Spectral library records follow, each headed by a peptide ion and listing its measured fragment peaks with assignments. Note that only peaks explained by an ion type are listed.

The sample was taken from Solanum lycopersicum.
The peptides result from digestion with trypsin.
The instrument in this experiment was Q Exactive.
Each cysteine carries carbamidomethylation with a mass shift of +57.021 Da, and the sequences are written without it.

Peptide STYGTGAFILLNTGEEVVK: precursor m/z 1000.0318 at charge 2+
[120.081, 11] (imm(F)); [129.102, 11] (y1-18); [136.076, 80] (imm(Y)); [147.113, 10] (y1); [159.076, 7] (internal GT); [237.123, 7] (internal TY-28); [246.180, 11] (y2); [265.119, 6] (internal TY)
[287.135, 13] (internal GTGA); [322.139, 7] (internal TYG); [334.140, 22] (b3-18); [345.248, 9] (y3); [474.293, 8] (y4); [549.233, 8] (b6-18); [620.271, 25] (b7-18); [660.355, 26] (y6)
[761.409, 32] (y7); [767.339, 10] (b8-18); [875.444, 67] (y8); [880.415, 8] (b9-18); [971.521, 7] (y9-17); [988.530, 91] (y9); [1101.615, 100] (y10); [1214.704, 64] (y11)
[1361.760, 49] (y12); [1489.845, 32] (y14); [1647.898, 8] (y16)
Chance of being right: 90%

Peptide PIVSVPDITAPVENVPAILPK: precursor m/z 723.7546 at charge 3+
[129.102, 9] (y1-18); [147.113, 17] (y1); [169.097, 16] (internal AP); [169.134, 45] (internal VP-28); [183.149, 51] (a2); [197.128, 21] (internal VP); [211.145, 48] (b2); [213.087, 12] (internal PD)
[244.166, 51] (y2); [282.182, 47] (internal PAI); [310.213, 14] (b3); [326.171, 38] (internal PDI); [357.251, 14] (y3); [379.235, 59] (b4-18); [395.266, 17] (internal PAIL); [397.248, 17] (b4)
[440.214, 13] (internal PVEN); [478.304, 36] (b5-18); [496.315, 35] (b5); [539.280, 34] (internal PVENV); [588.853, 18] (y11^2+); [638.423, 100] (y6); [708.390, 52] (b7); [904.518, 12] (b9-18)
[980.580, 56] (y9); [1176.714, 68] (y11)
Chance of being right: 99%

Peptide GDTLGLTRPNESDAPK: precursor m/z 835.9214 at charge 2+
[129.102, 17] (y1-18); [130.086, 6] (y1-17); [147.113, 16] (y1); [169.097, 2] (internal AP); [215.140, 2] (internal TL); [226.155, 20] (y2-18); [244.166, 100] (y2); [256.092, 7] (b3-18)
[274.103, 18] (b3); [315.202, 34] (y3); [369.175, 2] (b4-18); [430.227, 3] (y4); [444.209, 3] (b5); [517.262, 9] (y5); [642.832, 3] (y12^2+); [699.379, 4] (y13^2+)
[714.346, 2] (b14^2+); [740.890, 3] (y14-18^2+); [749.899, 34] (y14^2+); [796.419, 2] (b8-18); [814.434, 12] (b8); [826.915, 14] (p-18^2+); [857.398, 9] (y8); [1013.493, 3] (y9)
[1114.545, 7] (y10); [1154.576, 10] (b11); [1241.629, 3] (b12); [1284.666, 16] (y12); [1338.629, 3] (b13-18); [1356.639, 99] (b13); [1399.687, 11] (a14); [1427.675, 68] (b14)
Chance of being right: 99%